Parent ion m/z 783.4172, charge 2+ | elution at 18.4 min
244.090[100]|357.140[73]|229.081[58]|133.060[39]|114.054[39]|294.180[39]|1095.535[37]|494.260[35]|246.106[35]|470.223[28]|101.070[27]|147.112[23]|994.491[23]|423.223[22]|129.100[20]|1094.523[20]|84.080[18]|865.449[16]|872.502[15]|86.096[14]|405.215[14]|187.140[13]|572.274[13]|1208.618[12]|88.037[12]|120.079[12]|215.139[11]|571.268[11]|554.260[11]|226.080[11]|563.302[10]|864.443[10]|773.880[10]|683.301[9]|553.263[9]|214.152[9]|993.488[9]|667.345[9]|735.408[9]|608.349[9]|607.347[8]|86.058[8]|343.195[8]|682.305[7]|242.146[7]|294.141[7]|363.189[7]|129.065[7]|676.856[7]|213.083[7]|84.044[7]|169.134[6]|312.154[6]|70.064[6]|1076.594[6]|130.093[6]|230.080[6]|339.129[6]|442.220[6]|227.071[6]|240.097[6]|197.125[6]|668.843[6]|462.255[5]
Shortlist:
* TLQM[Oxidation]GFPVITVDTK	90%
Modified residues: oxidation on M4; Formula: C70H116N16O22S; Bond coverage: 8 of 13; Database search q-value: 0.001; Residues whose order the peaks leave open: T1-L2, G5-F6, P7-I9, D12-T13
Ions assigned: 70.064 -> Imm-P | 84.044 -> Imm-Q-NH3 | 84.080 -> Imm-K-NH3 | 86.096 -> Imm-L/I | 88.037 -> Imm-D | 101.070 -> Imm-Q | 120.079 -> Imm-F | 129.100 -> y1-H2O | 147.112 -> y1 | 197.125 -> b2-H2O | 215.139 -> b2 | 343.195 -> b3 | 363.189 -> y3 | 462.255 -> y4 | 563.302 -> y5 | 667.345 -> y12-H2O²⁺ | 872.502 -> y8 | 1076.594 -> y10

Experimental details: Origin (species): Sus scrofa domesticus. Peptides were produced with trypsin as the protease. Fragmentation by CID.